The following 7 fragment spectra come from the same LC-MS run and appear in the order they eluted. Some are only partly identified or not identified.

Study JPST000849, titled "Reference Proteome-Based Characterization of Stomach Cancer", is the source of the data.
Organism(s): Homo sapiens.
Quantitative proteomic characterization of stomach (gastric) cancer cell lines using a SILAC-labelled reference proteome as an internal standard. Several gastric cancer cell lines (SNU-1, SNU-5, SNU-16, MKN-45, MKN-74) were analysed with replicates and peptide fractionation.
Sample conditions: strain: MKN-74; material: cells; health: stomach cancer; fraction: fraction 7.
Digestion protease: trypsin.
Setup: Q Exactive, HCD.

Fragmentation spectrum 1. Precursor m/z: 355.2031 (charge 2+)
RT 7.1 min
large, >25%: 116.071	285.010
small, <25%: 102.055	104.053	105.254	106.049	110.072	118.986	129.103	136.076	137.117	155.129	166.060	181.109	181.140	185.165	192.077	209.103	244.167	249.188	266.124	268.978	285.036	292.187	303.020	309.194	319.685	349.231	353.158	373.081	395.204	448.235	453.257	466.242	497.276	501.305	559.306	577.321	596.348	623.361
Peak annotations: 116.071 y1, 244.167 y2, 501.305 y5, 319.685 y6++, 209.103 b2, 266.124 b3, 353.158 b4, 466.242 b5, 448.235 b5-H2O, 181.109 a2, 395.204 internal HGSL, 110.072 immonium H
Top candidate: AHGSLKP, probability 99%
Precursor error: -0.3 ppm
Matched intensity: 25%

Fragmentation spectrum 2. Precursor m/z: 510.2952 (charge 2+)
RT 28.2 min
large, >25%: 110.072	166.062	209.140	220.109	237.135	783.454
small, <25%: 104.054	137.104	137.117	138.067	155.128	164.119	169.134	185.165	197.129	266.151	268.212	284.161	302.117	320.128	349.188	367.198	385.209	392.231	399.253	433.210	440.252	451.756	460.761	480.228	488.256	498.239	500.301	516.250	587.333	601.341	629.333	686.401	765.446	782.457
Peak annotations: 783.454 y7, 392.231 y7++, 237.135 b2, 209.140 a2, 104.054 immonium M, 110.072 immonium H
Top candidate: HVVHLMVGK, probability 35%

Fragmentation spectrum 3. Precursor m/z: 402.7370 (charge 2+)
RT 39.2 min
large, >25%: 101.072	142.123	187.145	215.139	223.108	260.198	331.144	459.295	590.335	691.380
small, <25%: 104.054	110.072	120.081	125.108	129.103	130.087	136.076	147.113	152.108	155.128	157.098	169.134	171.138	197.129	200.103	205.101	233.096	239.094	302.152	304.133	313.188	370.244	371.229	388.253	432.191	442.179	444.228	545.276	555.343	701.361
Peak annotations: 147.113 y1, 260.198 y2, 388.253 y3, 459.295 y4, 590.335 y5, 691.380 y6, 215.139 b2, 545.276 b5, 129.103 y1-H2O, 130.087 y1-NH3, 370.244 y3-H2O, 371.229 y3-NH3, 197.129 b2-H2O, 187.145 a2, 200.103 internal AQ, 205.101 internal TM-CO, 233.096 internal TM, 304.133 internal TMA, 313.188 internal AQL, 331.144 internal MAQ, 432.191 internal TMAQ, 444.228 internal MAQL, 101.072 immonium Q, 104.054 immonium M
Top candidate: LTMAQLK, probability 99%
Precursor error: +2.4 ppm
Matched intensity: 72%

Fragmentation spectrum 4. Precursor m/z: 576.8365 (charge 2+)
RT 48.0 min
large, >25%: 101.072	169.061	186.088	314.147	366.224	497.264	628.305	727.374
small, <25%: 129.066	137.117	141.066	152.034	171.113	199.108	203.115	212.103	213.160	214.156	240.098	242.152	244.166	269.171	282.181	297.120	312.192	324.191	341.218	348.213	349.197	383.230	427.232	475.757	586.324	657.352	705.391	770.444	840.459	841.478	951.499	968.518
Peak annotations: 244.166 y2, 586.324 y6, 657.352 y7, 770.444 y8, 841.478 y9, 199.108 b2, 312.192 b3, 383.230 b4, 171.113 a2
Top candidate: TPLALAGSPTPK, probability 90%
Precursor error: +3.0 ppm
Matched intensity: 12%

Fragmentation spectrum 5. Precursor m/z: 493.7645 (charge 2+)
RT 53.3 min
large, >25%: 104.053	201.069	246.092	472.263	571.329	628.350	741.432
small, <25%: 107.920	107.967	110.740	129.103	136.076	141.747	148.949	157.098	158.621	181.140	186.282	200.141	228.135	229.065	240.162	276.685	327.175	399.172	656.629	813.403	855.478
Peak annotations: 628.350 y5, 741.432 y6, 855.478 y7, 246.092 b2, 229.065 b2-NH3, 200.141 internal NL-CO, 228.135 internal NL, 104.053 immonium M
Top candidate: MNLPRAER, probability 90%
Precursor error: +1.7 ppm
Matched intensity: 51%

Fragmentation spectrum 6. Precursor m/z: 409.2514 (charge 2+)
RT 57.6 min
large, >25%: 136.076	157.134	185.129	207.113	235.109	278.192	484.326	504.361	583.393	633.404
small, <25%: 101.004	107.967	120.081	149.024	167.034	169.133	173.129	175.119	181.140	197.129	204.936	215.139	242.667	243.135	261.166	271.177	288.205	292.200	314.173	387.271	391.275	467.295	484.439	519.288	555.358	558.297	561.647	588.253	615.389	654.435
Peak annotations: 175.119 y1, 288.205 y2, 387.271 y3, 484.326 y4, 242.667 y4++, 583.393 y5, 292.200 y5++, 654.435 y6, 235.109 b2, 271.177 y2-NH3, 467.295 y4-NH3, 207.113 a2, 169.133 internal VP-CO, 197.129 internal VP, 136.076 immonium Y
Top candidate: YAVPVLR, probability 99%
Precursor error: +3.0 ppm
Matched intensity: 49%

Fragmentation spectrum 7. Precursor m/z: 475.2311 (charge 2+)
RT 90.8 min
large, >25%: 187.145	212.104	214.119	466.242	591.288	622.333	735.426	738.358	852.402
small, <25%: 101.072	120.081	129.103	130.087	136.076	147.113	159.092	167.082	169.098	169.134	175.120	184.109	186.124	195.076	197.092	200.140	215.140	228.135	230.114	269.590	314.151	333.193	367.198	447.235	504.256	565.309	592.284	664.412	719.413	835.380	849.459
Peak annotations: 147.113 y1, 333.193 y2, 447.235 y3, 504.256 y4, 591.288 y5, 738.358 y6, 852.402 y7, 212.104 b2, 129.103 y1-H2O, 130.087 y1-NH3, 835.380 y7-NH3, 195.076 b2-NH3, 184.109 a2, 120.081 immonium F, 159.092 immonium W
Top candidate: PNFSGNWK, probability 99%
Precursor error: +2.4 ppm
Matched intensity: 35%
Looks chimeric with: VNLGVGAYR (2+), giving 175.120 y1, 214.119 b2, 466.242 y4, 565.309 y5, 622.333 y6, 849.459 y8